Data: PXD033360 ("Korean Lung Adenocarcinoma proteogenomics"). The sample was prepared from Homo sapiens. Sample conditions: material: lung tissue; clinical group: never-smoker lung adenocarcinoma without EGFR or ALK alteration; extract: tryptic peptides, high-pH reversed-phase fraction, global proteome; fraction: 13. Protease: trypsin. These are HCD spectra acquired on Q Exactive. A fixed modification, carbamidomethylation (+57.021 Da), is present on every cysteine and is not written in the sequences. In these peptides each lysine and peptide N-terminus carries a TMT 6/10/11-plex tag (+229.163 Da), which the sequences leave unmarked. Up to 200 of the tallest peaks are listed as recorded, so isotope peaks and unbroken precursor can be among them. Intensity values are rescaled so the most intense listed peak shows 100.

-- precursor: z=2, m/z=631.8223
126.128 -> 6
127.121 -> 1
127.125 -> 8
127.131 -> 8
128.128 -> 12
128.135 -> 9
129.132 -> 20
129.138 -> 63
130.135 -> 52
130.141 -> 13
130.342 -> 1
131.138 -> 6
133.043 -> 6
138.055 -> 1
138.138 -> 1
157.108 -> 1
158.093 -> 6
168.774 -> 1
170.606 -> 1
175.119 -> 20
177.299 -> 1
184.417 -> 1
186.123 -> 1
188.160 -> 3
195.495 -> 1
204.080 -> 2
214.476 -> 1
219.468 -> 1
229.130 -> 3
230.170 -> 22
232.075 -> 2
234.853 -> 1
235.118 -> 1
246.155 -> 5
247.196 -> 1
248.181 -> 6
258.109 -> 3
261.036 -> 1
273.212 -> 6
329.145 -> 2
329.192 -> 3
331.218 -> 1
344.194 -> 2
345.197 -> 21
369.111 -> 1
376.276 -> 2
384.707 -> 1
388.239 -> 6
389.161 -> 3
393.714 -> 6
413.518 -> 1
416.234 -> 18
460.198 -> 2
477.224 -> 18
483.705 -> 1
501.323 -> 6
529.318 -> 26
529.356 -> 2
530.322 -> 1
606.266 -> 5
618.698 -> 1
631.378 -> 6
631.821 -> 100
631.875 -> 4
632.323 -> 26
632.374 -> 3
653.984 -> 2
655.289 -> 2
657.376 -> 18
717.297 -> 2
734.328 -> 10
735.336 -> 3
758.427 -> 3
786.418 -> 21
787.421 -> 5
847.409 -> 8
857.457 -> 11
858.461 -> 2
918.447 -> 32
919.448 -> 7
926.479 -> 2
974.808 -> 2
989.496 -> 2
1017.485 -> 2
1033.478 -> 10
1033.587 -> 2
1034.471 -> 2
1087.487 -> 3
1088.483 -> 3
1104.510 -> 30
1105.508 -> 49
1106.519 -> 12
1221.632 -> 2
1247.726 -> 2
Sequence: DAIQEACAR [0.99]
PTMs: only the fixed ones | Precursor error: +1.0 ppm | Explained intensity: 77% | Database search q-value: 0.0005 | Measured neutral mass: 1261.630 Da | Termini: one end was not made by the enzyme | Order taken from the database: none
Labelled peaks: 175.119 y(1), 246.155 y(2), 477.224 y(4), 606.266 y(5), 734.328 y(6), 847.409 y(7), 918.447 y(8), 345.197 b(1), 416.234 b(2), 529.318 b(3), 657.376 b(4), 786.418 b(5), 857.457 b(6), 1017.485 b(7), 157.108 y(1)-H2O, 158.093 y(1)-NH3, 229.130 y(2)-NH3, 389.161 y(3)-NH3, 460.198 y(4)-NH3, 717.297 y(6)-NH3, 388.239 a(2), 501.323 a(3), 758.427 a(5), 989.496 a(7), 631.821 precursor(2+), 204.080 int. AC-CO, 232.075 int. AC, 258.109 int. QE, 329.145 int. QEA, 133.043 Imm-C(cam), 230.170 intact tag, 126.128 tag reporter, 127.121 tag reporter, 127.125 tag reporter, 127.131 tag reporter, 128.128 tag reporter, 128.135 tag reporter, 129.132 tag reporter, 129.138 tag reporter, 130.135 tag reporter, 130.141 tag reporter, 131.138 tag reporter, 530.322 b(3) isotope, 632.323 precursor(2+) isotope, 735.336 y(6) isotope, 787.421 b(5) isotope, 858.461 b(6) isotope, 919.448 y(8) isotope